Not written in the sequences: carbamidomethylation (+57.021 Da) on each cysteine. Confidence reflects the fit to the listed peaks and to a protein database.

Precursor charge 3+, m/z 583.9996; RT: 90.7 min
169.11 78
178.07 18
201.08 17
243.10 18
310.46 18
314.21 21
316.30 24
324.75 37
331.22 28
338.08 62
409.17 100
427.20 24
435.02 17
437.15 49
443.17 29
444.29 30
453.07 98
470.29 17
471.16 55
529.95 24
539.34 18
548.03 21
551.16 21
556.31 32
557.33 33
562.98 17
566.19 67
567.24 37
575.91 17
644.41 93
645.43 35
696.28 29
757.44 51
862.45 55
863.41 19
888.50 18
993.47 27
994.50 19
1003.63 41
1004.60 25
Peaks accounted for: y3 +LAK 331.22; y4 +L 444.29; y5 +I 557.33; y6 +S 644.41; y7 +L 757.44; y8 +M 888.50; y9 +D 1003.63; b6²⁺ 324.75; b8 +VD 862.45; b9 +M 993.47; y2-NH3 201.08; y3-NH3 314.21; y4-NH3 427.20; y5-H2O 539.34; y6 isotope 645.43; b8 isotope 863.41; b9 isotope 994.50; y9 isotope 1004.60
Suggested sequence: TKFSSPVDMLSILLAK - 0.99
Modified residues: none
Elemental formula: C80H136N18O23S
Monoisotopic mass: 1748.9746 Da
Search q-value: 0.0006
Measured neutral mass: 1748.977 Da
Order taken from the database: T1-P6, L14-K16

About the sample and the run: Sample organism: Homo sapiens. Recorded for this sample: material: skeletal muscle biopsy; clinical group: healthy (no neuromuscular disorder); extract: whole tissue protein lysate, tryptic digest. The digestion used trypsin. Instrument: Orbitrap Fusion Lumos; fragmentation: HCD. Fragment masses are of low resolution, good to about 0.5 m/z.